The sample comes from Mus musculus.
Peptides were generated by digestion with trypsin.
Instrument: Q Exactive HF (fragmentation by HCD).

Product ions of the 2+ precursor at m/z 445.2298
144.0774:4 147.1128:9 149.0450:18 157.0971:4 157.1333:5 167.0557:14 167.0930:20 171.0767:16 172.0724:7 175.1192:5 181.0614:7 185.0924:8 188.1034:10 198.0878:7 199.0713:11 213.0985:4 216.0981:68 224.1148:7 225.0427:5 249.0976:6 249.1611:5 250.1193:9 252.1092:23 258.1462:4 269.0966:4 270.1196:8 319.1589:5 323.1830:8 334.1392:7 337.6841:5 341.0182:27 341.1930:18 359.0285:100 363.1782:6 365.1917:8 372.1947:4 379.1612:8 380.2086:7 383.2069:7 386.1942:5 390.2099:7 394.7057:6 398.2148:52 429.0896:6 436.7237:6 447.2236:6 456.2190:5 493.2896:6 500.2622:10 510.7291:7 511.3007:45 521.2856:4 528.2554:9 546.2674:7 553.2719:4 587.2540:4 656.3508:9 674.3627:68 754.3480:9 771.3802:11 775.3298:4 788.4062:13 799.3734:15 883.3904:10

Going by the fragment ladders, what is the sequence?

The precursor ion at m/z 445.2298 carries charge 2+, so its neutral mass is 888.445 Da.

y series, C-terminal end first, starting from the mass of water plus a proton (19.018):
y1 147.1128: +128.0950 = K
y2 341.1930: +194.0802 = H(+57.02)
y3 398.2148: +57.0218 = G
y4 511.3007: +113.0859 = L/I
y5 674.3627: +163.0620 = Y
y6 788.4062: +114.0435 = N
From the last y ion to the whole peptide (MH+): 101.05 = T

Beginning at a proton (1.007), read the b ions from the N-terminus:
b2 216.0981: +215.0908 = maybe N + T, or Q + S; order not shown
b3 379.1612: +163.0631 = Y

Match = TNYIGH(cam)K, mass (calc.) = 888.445 Da. Telling L from I takes more than these masses.

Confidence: fairly confident, 90%
Annotated peaks: y1 (147.1128); a2 (188.1034); b2-H2O (198.0878); b2-NH3 (199.0713); b2 (216.0981); int GH(cam)-CO (224.1148); int GH(cam) (252.1092); y2-H2O (323.1830); y5 2+ (337.6841); y2 (341.1930); int IGH(cam) (365.1917); b3 (379.1612); y6-NH3 2+ (386.1942); y6 2+ (394.7057); y3 (398.2148); y4-H2O (493.2896); y4 (511.3007); int YIGH(cam) (528.2554); y5 (674.3627); y6-NH3 (771.3802); y6 (788.4062)